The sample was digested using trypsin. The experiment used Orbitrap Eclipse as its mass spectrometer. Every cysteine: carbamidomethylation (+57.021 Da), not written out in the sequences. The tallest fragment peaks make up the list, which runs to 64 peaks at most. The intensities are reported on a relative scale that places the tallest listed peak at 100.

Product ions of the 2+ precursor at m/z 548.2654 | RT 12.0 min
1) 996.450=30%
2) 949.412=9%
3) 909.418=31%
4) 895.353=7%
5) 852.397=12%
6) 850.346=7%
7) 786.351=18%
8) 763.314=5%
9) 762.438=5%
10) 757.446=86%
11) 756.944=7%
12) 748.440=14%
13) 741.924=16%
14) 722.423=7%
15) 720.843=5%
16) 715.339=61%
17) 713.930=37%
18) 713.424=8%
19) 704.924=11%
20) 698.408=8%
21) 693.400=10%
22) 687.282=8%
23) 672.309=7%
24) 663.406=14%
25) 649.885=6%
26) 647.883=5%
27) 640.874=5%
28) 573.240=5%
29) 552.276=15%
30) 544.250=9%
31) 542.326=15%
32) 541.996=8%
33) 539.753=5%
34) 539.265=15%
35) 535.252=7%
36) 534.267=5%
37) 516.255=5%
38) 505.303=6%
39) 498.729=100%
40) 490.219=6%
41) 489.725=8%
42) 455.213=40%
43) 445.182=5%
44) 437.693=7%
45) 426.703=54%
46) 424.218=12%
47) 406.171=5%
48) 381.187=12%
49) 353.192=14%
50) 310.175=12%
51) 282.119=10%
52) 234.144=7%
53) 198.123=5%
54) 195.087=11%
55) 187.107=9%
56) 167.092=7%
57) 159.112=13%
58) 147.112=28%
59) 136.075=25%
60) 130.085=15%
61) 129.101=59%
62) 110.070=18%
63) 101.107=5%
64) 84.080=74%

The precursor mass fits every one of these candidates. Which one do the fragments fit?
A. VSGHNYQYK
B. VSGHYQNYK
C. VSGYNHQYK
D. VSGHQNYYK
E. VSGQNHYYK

(B)

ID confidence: 99%
What each peak is: 498.729 is y8++, 84.080 is Imm-K-NH3, 715.339 is y5, 129.101 is y1-H2O, 426.703 is y6++, 455.213 is y7++, 909.418 is y7, 996.450 is y8, 147.112 is y1, 136.075 is Imm-Y, 786.351 is b7, 110.070 is Imm-H, 130.085 is y1-NH3, 552.276 is y4, 353.192 is a4, 159.112 is a2, 310.175 is y2, 424.218 is y3, 852.397 is y6, 381.187 is b4, 195.087 is internal GH, 282.119 is internal SGH, 544.250 is b5, 949.412 is b8, 187.107 is b2, 489.725 is y8-H2O++, 167.092 is internal GH-CO, 535.252 is y4-NH3, 672.309 is b6, 490.219 is y8-NH3++, 101.107 is Imm-K, 534.267 is y4-H2O, 539.753 is parent-NH3++, 406.171 is internal YQN, 445.182 is internal SGHY, 516.255 is a5